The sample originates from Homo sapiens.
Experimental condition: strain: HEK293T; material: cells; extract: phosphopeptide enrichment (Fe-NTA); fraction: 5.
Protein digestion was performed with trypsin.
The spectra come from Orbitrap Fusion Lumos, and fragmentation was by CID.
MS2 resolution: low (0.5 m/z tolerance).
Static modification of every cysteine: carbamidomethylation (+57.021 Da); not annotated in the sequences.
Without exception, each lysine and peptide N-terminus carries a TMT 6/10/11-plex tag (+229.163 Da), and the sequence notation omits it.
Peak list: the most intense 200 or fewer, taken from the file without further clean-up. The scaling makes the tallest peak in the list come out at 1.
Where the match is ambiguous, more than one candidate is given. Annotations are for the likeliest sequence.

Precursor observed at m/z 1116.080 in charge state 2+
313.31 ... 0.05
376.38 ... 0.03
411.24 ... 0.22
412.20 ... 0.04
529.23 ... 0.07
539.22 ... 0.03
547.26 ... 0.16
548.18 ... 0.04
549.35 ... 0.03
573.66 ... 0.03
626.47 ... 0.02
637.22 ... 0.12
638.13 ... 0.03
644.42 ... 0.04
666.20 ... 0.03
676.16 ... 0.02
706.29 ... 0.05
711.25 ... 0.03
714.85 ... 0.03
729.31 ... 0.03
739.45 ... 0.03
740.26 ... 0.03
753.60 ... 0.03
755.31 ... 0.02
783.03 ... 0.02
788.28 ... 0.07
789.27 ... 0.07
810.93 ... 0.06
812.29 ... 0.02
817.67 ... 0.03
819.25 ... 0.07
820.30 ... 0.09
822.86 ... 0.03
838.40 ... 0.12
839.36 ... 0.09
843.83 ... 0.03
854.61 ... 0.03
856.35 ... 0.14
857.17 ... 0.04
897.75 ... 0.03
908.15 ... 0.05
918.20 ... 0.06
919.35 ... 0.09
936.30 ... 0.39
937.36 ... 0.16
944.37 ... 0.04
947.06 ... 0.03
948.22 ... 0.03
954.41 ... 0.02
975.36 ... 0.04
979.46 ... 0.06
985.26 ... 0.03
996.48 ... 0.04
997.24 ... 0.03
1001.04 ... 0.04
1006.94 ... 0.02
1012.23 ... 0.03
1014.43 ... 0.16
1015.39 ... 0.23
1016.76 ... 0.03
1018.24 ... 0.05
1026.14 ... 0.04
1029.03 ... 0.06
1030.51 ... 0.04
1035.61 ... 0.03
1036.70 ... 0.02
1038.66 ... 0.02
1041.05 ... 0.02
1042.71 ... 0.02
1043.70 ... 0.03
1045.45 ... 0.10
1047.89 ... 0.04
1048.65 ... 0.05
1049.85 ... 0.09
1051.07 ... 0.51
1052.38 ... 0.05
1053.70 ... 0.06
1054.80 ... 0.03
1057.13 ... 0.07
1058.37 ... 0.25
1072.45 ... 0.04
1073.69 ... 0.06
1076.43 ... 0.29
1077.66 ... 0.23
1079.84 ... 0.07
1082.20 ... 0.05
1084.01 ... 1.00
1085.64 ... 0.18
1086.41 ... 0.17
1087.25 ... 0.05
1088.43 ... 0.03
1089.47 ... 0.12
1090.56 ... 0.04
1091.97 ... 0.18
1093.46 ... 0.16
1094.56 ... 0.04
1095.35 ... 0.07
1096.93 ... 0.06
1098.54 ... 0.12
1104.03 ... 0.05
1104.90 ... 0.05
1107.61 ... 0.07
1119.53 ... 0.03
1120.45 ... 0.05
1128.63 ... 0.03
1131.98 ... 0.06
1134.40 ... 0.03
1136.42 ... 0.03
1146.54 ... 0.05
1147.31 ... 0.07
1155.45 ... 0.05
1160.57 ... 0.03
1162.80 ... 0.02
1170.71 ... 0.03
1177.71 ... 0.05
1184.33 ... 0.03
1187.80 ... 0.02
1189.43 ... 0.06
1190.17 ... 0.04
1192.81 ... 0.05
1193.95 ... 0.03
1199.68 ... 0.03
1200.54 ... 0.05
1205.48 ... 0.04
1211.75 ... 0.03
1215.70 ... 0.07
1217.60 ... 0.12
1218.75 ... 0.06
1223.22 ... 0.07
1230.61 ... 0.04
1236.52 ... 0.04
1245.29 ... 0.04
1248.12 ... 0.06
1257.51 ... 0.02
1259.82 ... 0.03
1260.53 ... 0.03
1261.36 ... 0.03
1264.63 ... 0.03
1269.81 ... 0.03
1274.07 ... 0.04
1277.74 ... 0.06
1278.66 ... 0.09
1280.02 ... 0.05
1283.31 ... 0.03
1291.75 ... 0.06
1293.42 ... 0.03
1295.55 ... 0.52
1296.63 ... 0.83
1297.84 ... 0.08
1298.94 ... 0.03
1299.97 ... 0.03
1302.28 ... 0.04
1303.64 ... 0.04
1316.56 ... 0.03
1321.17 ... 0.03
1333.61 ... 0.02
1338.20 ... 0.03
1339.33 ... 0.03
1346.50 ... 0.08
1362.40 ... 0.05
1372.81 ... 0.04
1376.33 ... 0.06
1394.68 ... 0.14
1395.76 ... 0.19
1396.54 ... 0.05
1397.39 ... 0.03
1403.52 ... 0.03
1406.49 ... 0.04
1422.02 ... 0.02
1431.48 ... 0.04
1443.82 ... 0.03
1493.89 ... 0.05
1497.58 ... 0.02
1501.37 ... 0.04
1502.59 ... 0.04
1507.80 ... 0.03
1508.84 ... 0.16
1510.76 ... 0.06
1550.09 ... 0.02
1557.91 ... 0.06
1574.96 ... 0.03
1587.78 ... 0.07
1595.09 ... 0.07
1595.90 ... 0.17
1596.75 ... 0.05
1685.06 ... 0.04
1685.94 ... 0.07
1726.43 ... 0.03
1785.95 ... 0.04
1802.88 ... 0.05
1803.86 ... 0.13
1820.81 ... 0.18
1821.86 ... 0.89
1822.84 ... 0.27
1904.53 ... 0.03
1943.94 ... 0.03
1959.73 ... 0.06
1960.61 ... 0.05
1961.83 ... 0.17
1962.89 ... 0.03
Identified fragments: y5 at 547.26 | y7 at 788.28 | y9 at 1014.43 | y10 at 1085.64 | y12 at 1295.55 | y13 at 1394.68 | y14 at 1507.80 | y17 at 1820.81 | b1 at 411.24 | b3 at 637.22 | b6 at 936.30 | b8 at 1146.54 | b9 at 1217.60 | y5-H2O at 529.23 | y9-H2O at 996.48 | y12-NH3 at 1278.66 | y17-H2O at 1802.88 | y17-NH3 at 1803.86 | b3-H3PO4 at 539.22 | b4-H2O at 706.29 | b5-H3PO4 at 739.45 | b5-H2O at 819.25 | b5-NH3 at 820.30 | b6-H3PO4 at 838.40 | b6-NH3 at 919.35 | b7-H2O at 1015.39 | b8-H3PO4 at 1048.65 | b9-H3PO4 at 1119.53 | b10-H2O at 1296.63 | b1+i at 412.20 | y5+i at 548.18 | b3+i at 638.13 | b6+i at 937.36 | b9+i at 1218.75
Candidates: {"T(+79.97)PESIVPIAPELQPSTSR": 0.90}
Molecular formula: C92[13C]4H161N23[15N]O34P
Theoretical neutral mass: 2230.1449 Da
Intensity explained: 29%
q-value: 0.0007
Protein's organism: Homo sapiens